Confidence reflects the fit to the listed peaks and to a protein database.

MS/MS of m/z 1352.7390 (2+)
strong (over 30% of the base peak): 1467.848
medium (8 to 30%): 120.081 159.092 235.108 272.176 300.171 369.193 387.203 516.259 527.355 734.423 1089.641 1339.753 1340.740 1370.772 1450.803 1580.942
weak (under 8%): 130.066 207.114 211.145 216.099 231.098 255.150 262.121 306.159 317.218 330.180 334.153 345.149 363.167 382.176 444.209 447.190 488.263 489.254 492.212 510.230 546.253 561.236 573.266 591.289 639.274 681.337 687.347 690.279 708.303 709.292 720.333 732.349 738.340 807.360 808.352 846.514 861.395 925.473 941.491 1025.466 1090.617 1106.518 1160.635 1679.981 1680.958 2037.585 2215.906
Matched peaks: 1467.848 = y13+ | 272.176 = a2+ | 159.092 = imm(W) | 1580.942 = y14+ | 300.171 = b2+ | 120.081 = imm(F) | 369.193 = b3-H2O+ | 387.203 = b3+ | 1089.641 = y9+ | 734.423 = y13++ | 1370.772 = y12+ | 527.355 = y5+ | 516.259 = b4-H2O+ | 1450.803 = y13-NH3+ | 235.108 = int SF | 1160.635 = y10+ | 382.176 = int SFF | 1679.981 = y15+ | 216.099 = int NT | 444.209 = int NTEV | 207.114 = int SF-CO | 846.514 = y7+ | 363.167 = int FNT | 317.218 = y3+ | 231.098 = int TE | 211.145 = int LP | 1025.466 = b8+ | 1106.518 = b9-H2O+ | 510.230 = int FFNT | 681.337 = b5+
Interpretation: WLSFFNTEVLPPLAGWYRPLLGK, probability 0.99
PTMs: none
Mass error: +2.1 ppm
Backbone bonds with an ion: 12 of 22
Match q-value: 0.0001
Species: Neurospora crassa
Order not shown by the fragments: W1-L2, N6-E8, P12-L13, G15-W16, Y17-R18, P19-L20, L21-K23

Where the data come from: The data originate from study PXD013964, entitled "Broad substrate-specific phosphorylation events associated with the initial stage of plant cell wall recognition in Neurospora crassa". Material from Neurospora crassa was analysed. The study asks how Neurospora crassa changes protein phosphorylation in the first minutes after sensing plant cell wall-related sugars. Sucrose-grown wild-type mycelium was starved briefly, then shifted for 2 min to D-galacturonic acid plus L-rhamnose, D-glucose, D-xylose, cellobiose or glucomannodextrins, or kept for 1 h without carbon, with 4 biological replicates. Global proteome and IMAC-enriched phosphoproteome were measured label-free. Sample conditions: strain: FGSC 2489; genotype: wild type; medium: Vogel's salts, pre-grown on 2% sucrose; treatment: D-xylose; dose: 2 mM; time: 2 minute. Protease for the digest: trypsin. Mass spectrometer: Q Exactive.